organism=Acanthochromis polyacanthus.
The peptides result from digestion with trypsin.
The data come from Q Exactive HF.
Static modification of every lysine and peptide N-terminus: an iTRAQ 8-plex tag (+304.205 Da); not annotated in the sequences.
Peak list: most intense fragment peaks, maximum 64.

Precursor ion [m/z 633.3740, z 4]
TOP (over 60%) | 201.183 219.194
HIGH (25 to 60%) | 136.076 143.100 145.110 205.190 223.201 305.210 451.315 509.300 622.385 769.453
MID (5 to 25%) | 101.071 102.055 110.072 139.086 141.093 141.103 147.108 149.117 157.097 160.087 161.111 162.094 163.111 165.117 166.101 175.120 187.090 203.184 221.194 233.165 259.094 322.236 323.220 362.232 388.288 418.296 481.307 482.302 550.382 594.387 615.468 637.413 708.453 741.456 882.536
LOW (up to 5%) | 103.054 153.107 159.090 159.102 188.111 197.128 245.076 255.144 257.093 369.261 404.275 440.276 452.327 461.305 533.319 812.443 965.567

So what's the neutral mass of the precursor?
Neutral mass: 2529.467 Da; formula: (m/z − 1.00728) × 4.

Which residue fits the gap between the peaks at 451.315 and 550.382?
gap=99.067; residue=valine (V); residue mass=99.068

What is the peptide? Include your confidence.
GFIFITYKDEASVK
Estimated probability: 99%
Alternatives: none found

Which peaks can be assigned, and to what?
102.055: immonium E | 136.076: immonium Y | 305.210: intact tag | 362.232: b1 | 451.315: y1 | 481.307: a2 | 509.300: b2 | 550.382: y2 | 594.387: a3 | 622.385: b3 | 637.413: y3 | 708.453: y4 | 741.456: a4 | 769.453: b4 | 812.443: internal TYKD | 882.536: b5 | 965.567: b6-H2O

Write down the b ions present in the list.
b1, b2, b3, b4 and b5.

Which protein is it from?
Heteroous nuclear ribonucleoprotein A/B (A0A3Q1FC68), residues 182 to 195 (not unique: other genes encoding it, 1).

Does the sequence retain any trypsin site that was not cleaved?
Count: 1. Location: after K8.

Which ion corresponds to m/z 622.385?
At m/z 622.385: b3, corresponding to the first 3 residues (GFI), charge 1+.